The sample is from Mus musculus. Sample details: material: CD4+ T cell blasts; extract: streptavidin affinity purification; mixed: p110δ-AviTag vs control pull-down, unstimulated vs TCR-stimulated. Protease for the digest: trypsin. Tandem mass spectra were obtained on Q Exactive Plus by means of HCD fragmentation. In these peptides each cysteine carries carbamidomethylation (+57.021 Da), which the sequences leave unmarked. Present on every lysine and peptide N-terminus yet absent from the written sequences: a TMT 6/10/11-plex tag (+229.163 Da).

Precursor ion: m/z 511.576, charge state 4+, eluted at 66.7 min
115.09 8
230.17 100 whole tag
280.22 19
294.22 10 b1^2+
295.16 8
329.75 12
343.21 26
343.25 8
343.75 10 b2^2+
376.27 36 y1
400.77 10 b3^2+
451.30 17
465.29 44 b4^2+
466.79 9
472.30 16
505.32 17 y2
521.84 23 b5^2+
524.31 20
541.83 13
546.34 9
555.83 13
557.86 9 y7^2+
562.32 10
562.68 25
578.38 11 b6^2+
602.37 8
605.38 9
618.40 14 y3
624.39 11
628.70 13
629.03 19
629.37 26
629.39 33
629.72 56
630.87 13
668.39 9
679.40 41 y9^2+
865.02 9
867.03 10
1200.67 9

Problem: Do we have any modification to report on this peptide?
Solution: No, nothing to report.

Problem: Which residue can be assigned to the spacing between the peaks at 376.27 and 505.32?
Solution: Here the gap is 129.05, a match for glutamate (E) with its residue mass of 129.04.

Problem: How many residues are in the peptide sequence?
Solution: 11 residues in total.

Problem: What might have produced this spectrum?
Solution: KVNEILNRLEK
Conf.: 99%

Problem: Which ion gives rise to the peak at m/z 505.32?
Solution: At m/z 505.32: y2, corresponding to the last 2 residues (EK), charge 1+.

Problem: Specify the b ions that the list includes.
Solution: b1, b2, b3, b4, b5 and b6.

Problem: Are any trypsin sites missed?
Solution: Cleavage did not occur after K1 and R8; the total is 2.

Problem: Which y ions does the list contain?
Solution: y1, y2, y3, y7 and y9.